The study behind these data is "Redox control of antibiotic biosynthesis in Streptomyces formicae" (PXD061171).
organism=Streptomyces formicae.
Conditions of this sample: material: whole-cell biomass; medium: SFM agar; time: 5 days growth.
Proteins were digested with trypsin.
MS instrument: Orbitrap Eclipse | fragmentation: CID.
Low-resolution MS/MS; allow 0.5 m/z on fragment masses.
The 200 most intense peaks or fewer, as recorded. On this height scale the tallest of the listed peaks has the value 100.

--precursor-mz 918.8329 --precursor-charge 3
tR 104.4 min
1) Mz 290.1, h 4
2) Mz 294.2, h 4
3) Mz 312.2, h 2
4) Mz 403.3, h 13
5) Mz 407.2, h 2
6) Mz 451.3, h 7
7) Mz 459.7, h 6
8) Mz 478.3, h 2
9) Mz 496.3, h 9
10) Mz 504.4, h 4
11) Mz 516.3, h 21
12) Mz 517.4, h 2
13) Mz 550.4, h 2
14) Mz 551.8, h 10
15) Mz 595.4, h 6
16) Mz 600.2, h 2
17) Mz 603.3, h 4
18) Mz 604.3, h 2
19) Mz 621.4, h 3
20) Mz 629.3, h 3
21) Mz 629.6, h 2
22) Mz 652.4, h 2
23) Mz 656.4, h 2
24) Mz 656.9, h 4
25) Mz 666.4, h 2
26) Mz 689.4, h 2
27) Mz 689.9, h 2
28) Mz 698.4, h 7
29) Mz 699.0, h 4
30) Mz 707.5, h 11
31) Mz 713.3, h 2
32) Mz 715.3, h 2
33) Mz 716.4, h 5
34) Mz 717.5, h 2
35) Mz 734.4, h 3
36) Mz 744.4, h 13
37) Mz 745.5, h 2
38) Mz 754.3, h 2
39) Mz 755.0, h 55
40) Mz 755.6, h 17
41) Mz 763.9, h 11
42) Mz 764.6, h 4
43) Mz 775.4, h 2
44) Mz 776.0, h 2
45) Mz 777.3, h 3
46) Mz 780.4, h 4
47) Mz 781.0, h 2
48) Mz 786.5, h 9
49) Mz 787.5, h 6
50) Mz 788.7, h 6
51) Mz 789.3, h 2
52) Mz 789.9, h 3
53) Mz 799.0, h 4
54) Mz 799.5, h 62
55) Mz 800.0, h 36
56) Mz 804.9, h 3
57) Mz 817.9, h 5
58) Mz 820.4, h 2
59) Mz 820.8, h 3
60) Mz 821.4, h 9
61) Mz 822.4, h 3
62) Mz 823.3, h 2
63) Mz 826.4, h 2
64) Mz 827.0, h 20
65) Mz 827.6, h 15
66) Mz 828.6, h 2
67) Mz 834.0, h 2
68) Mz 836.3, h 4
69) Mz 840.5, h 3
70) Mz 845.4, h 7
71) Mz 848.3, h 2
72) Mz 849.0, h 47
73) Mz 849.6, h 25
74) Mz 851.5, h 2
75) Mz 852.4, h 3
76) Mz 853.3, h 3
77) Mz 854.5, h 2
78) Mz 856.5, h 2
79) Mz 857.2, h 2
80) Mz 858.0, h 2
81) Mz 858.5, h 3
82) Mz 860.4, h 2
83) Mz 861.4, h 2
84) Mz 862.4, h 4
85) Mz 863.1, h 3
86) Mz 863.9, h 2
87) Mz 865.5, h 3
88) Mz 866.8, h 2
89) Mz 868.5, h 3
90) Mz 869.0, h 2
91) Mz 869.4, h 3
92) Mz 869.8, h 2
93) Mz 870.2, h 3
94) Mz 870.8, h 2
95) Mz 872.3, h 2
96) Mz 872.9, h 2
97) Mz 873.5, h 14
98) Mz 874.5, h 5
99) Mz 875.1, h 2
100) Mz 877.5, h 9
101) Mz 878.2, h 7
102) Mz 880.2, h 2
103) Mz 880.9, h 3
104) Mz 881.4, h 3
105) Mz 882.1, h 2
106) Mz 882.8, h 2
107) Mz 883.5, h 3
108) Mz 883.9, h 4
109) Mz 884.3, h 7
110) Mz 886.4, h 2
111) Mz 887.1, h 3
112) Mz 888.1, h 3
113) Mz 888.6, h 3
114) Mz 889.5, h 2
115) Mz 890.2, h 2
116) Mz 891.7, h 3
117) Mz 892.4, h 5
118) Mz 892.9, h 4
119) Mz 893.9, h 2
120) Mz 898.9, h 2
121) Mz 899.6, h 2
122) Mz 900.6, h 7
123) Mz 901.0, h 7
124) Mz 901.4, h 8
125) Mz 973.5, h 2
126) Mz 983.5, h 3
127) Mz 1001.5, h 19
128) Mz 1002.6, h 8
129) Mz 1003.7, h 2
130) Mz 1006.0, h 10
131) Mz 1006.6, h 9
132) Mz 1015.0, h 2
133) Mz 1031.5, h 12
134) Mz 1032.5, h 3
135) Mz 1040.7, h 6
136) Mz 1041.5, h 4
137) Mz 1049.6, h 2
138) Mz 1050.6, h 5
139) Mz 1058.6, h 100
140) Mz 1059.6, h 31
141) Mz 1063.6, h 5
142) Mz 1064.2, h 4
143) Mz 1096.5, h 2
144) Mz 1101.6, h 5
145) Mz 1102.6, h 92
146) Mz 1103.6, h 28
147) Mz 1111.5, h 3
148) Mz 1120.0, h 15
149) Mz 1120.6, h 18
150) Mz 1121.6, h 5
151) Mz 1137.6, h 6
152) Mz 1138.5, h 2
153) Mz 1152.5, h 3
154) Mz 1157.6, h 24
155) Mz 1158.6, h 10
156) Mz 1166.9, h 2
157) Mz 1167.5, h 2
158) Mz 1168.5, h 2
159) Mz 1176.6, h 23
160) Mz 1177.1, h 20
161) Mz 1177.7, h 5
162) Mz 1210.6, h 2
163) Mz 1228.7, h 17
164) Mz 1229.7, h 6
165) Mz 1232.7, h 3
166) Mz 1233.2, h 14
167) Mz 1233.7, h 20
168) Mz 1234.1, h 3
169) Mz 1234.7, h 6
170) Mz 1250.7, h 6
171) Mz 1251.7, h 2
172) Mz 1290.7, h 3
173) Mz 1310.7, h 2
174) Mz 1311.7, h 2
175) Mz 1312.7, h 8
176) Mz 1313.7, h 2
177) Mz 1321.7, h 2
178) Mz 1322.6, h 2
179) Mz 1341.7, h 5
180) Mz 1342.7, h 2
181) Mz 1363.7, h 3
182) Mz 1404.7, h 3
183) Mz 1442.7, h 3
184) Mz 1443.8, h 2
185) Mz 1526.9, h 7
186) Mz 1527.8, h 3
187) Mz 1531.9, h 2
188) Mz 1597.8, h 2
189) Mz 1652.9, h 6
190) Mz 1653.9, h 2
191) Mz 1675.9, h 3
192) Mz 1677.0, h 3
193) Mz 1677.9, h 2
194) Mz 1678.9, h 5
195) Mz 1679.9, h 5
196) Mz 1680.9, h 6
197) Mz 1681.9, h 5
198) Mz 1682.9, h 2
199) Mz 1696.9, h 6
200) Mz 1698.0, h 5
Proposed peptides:
- [+304.2071]-TANDDPLAPLTLAVGQEDLLLDR | 99%
PTMs: a TMTpro tag on the N-terminus | Chemical formula: C114[13C]7H201N29[15N]2O41 | Calculated monoisotopic mass: 2753.4772 Da | Explained intensity: 55% | Organism: Streptomyces formicae | Measured neutral mass: 2753.477 Da | Order taken from the database: T1-D5, P6-L7, P9-L10, D22-R23
Fragment assignments:
290.1  y2
403.3  y3
516.3  y4
517.4  y4+i
551.8  b8(2+)
629.3  y5
689.4  b4-NH3
707.5  b11(2+)
744.4  y6
745.5  y6+i
755.0  b12-H2O(2+)
763.9  b12(2+)
799.5  b13(2+)
821.4  b5
822.4  b5+i
827.0  y15(2+)
849.0  b14(2+)
873.5  y7
874.5  y7+i
877.5  b15(2+)
1001.5  y8
1002.6  y8+i
1006.0  b17(2+)
1031.5  b7
1032.5  b7+i
1058.6  y9
1059.6  y9+i
1102.6  b8
1103.6  b8+i
1120.0  b19(2+)
1157.6  y10
1158.6  y10+i
1176.6  b20(2+)
1228.7  y11
1229.7  y11+i
1233.2  b21(2+)
1312.7  b10
1313.7  b10+i
1341.7  y12
1342.7  y12+i
1442.7  y13
1443.8  y13+i
1526.9  b12
1527.8  b12+i
1597.8  b13
1652.9  y15
1653.9  y15+i
1696.9  b14
1698.0  b14+i